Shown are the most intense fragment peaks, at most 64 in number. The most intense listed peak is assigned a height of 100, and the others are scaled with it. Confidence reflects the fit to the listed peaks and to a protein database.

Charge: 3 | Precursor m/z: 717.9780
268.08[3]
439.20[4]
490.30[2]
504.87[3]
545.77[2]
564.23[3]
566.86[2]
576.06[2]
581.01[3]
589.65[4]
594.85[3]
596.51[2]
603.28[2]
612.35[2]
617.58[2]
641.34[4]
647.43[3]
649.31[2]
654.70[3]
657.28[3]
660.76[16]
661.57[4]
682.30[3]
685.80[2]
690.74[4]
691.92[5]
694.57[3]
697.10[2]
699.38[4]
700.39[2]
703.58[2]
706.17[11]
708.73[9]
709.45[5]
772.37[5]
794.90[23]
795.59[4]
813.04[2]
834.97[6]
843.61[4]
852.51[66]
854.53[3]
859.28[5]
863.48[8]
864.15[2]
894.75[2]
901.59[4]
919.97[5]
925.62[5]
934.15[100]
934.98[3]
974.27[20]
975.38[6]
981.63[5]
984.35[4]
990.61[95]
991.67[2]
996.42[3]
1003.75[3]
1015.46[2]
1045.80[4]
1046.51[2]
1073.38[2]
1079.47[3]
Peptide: ATLYDGSYHAVDSDEM(ox)SFK
Chance of being right: 0.99
Formula: C93H134N22O35S
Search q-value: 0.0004
Measured neutral mass: 2150.912 Da
Stretches of unproven order: A1-T2, G6-Y8, E15-K19
What each peak is: y5 657.28 | y6 772.37 | y7 859.28 | y8 974.27 | y9 1073.38 | y11^2 641.34 | y14^2 794.90 | y15^2 852.51 | y16^2 934.15 | y17^2 990.61 | y17^3 660.76 | b5 564.23 | b9^2 504.87 | b10 1079.47 | b12^2 647.43 | y8 isotope 975.38

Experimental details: Species in the dataset: Acetobacterium wieringae and Anaerotignum neopropionicum DSM 3847. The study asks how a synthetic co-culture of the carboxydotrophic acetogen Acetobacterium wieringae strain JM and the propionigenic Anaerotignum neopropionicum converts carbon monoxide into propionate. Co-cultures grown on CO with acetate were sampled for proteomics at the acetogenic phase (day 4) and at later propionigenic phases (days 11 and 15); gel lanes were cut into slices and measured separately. Sample details: strain: Acetobacterium wieringae strain JM + Anaerotignum neopropionicum DSM 3847; material: cell pellet; treatment: carbon monoxide with 20 mM acetate; medium: basal medium with 1 mM formate, 0.1 g/L yeast extract, 20 mM acetate, CO/N2/CO2 (50:30:20) headspace; time: day 4; extract: SDS lysate, in-gel trypsin digest; fraction: gel slice 2. The digest was prepared with trypsin. Note that the data were acquired on LTQ Orbitrap with CID fragmentation. Expect fragment mass errors of up to 0.5 m/z.